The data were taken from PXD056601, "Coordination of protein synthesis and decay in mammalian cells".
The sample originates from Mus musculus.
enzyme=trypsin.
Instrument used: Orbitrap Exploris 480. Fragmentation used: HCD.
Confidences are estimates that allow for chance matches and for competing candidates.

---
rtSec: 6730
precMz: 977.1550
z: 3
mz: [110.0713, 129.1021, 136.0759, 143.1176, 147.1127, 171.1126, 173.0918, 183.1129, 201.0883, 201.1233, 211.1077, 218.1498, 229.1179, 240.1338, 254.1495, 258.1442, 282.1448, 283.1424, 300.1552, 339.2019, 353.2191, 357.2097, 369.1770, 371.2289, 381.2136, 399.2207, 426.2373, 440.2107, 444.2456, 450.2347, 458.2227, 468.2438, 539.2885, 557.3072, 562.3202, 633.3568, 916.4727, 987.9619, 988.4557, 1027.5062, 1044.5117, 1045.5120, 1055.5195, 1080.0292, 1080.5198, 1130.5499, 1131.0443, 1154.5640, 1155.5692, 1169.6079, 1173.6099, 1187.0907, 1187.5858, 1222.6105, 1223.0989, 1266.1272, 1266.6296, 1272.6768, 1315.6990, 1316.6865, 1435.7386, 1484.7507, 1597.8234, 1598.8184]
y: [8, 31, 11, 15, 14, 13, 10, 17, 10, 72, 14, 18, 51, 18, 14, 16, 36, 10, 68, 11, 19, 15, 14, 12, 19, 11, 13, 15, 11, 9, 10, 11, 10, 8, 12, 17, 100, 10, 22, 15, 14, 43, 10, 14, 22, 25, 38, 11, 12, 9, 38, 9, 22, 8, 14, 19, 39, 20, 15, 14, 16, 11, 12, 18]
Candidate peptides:
* EVAVSALTALC[+57.0215]SEYYVKEPGEAGSSIAK (99%)
Mods: carbamidomethylation on C11; Formula: C128H205N31O45S; Precursor mass error: +0.2 ppm; Intensity explained: 77%; Bonds covered: 19 of 27; Taxon: Mus musculus
Labelled peaks:
129.1021,y1-18
136.0759,immonium Y
143.1176,internal VA-28
147.1127,y1
171.1126,internal VA
173.0918,internal TA
201.0883,internal EA
201.1233,a2
211.1077,b2-18
218.1498,y2
229.1179,b2
240.1338,internal KE-18
258.1442,internal KE
282.1448,b3-18
300.1552,b3
371.2289,a4
381.2136,b4-18
399.2207,b4
450.2347,y10-17(2+)
468.2438,b5-18
539.2885,b6-18
562.3202,y6
633.3568,y7
916.4727,y10
987.9619,y18(2+)
988.4557,y18(2+)+i
1027.5062,y11-18
1044.5117,y19(2+)
1045.5120,y11
1080.0292,y20(2+)
1130.5499,y21(2+)
1131.0443,y21(2+)+i
1173.6099,y12
1187.0907,y22(2+)
1187.5858,y22(2+)+i
1222.6105,y23(2+)
1266.1272,y24(2+)
1266.6296,y24(2+)+i
1272.6768,y13
1435.7386,y14
1598.8184,y15